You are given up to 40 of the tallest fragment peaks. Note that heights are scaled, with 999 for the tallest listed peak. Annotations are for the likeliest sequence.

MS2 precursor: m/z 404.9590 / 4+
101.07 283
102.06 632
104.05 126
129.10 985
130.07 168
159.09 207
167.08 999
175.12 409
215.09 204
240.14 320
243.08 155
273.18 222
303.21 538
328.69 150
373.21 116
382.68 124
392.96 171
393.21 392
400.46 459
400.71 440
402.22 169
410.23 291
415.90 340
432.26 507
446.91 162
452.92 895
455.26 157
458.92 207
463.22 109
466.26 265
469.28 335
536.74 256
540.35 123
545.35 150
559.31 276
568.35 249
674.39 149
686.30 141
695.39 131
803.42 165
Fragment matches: 175.12 -> y1 +R; 303.21 -> y2 +K; 432.26 -> y3 +E; 545.35 -> y4 +L; 273.18 -> y4^2; 674.39 -> y5 +E; 803.42 -> y6 +E; 402.22 -> y6^2; 466.26 -> y7^2 +K; 559.31 -> y8^2 +W; 373.21 -> y8^3; 415.90 -> y9^3 +K; 458.92 -> y10^3 +E; 243.08 -> b2 +[Gln->pyro-Glu]-QM; 686.30 -> b5 +EKW; 536.74 -> b8^2 +KEE; 328.69 -> y5-H2O^2; 393.21 -> y6-H2O^2; 463.22 -> b7-H2O^2; 215.09 -> a2; 400.46 -> precursor-H2O^4; 400.71 -> precursor-NH3^4; 101.07 -> Q immonium; 102.06 -> E immonium; 104.05 -> M immonium; 159.09 -> W immonium
Putative peptide: [Gln->pyro-Glu]-QMEKWKEELEKR, very strong
Error: +2.5 ppm; Explained intensity: 58%; Cleavages seen: 10 of 11; Protein: TRAP-type C4-dicarboxylate transport system, substrate-binding protein (SAMN02745219_00230, A0A1M6APT6); Position in protein: 60-71; Order not fixed by the main ion series: Q1-M2

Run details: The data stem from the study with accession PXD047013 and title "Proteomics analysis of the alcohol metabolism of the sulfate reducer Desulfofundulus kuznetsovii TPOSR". Source organism: Desulfofundulus sp. TPOSR. Experimental condition: strain: TPOSR (DSM 110707); genome: GCF_011393055.1; material: cells; treatment: lactate (20 mM) as electron donor; time: mid-exponential phase. Digestion was done with trypsin. Instrument and fragmentation method: Orbitrap Exploris 480, HCD.